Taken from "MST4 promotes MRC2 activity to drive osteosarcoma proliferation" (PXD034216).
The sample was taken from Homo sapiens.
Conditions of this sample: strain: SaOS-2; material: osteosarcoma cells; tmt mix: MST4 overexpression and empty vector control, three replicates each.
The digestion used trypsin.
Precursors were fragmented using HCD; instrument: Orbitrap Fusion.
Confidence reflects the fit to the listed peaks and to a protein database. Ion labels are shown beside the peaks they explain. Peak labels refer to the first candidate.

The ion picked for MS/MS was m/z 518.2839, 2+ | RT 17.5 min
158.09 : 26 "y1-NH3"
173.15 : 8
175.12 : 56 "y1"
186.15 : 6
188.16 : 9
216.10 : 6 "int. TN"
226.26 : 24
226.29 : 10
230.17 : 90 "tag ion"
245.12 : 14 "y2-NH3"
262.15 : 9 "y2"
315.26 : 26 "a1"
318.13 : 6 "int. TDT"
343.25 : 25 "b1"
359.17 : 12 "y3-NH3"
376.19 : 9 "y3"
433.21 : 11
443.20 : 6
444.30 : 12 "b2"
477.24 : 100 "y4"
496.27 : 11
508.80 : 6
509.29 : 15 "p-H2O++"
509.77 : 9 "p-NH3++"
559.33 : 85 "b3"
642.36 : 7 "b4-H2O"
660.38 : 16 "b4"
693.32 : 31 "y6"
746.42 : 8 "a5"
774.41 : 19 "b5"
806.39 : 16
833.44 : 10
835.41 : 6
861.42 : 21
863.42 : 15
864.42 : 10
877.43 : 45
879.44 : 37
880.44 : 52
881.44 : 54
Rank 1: [+229.1629]-ITDTNSR
P(correct): 99%
Modified residues: a TMT 6/10/11-plex tag on the N-terminus
Monoisotopic mass: 1034.5559 Da
Precursor mass error: -2.6 ppm
Backbone bonds with an ion: 6 of 6
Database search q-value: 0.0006
From protein: E3 ubiquitin-protein ligase UBR4 (UBR4, Q5T4S7)
Species: Homo sapiens
Neutral mass: 1034.553 Da